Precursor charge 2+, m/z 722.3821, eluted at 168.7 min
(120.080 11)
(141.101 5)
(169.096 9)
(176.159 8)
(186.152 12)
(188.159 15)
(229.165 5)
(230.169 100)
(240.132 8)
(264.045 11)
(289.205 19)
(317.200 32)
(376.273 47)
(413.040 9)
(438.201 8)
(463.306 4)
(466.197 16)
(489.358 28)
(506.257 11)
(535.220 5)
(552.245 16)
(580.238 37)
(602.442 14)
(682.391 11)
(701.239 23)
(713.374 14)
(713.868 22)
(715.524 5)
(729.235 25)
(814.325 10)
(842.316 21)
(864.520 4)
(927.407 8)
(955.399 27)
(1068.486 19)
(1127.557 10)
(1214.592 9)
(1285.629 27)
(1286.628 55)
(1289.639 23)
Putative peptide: [+229.1629]-SC[+45.9877]NC[+45.9877]LLLK[+229.1629]
Posterior probability: 99%
Close rivals: none
Modifications: a TMT 6/10/11-plex tag on the N-terminus, methylthio (MMTS) blocking on C2, methylthio (MMTS) blocking on C4 and a TMT 6/10/11-plex tag on K8; Calculated monoisotopic mass: 1442.7524 Da; Precursor mass error: -1.9 ppm; Intensity explained: 71%; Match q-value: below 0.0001; Neutral mass: 1442.750 Da; Order not shown by the fragments: none
Assignments: y1 +K[+229.1629] 376.273, y2 +L 489.358, y3 +L 602.442, y4 +L 715.524, y5 +C[+45.9877] 864.520, y7 +C[+45.9877]N 1127.557, b1 +[+229.1629]-S 317.200, b2 +C[+45.9877] 466.197, b3 +N 580.238, b4 +C[+45.9877] 729.235, b5 +L 842.316, b6 +L 955.399, b7 +L 1068.486, a1 289.205, a2 438.201, a3 552.245, a4 701.239, a5 814.325, a6 927.407, precursor-H2O++ 713.374, precursor-NH3++ 713.868, C[+45.9877]N internal 264.045, C[+45.9877]NC[+45.9877] internal 413.040, whole tag 230.169

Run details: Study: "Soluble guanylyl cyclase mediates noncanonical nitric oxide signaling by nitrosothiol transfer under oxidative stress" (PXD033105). Species in the dataset: Mus musculus and Rattus norvegicus. Proteins digested with trypsin, TMT 10-plex labelled, pooled, high-pH RP fractionated; biotinylated (formerly S-nitrosated) peptides enriched by avidin affinity; nano-LC C18 on Orbitrap, data-dependent CID MS/MS. The peptides result from digestion with trypsin. Instrument of acquisition: Q Exactive HF.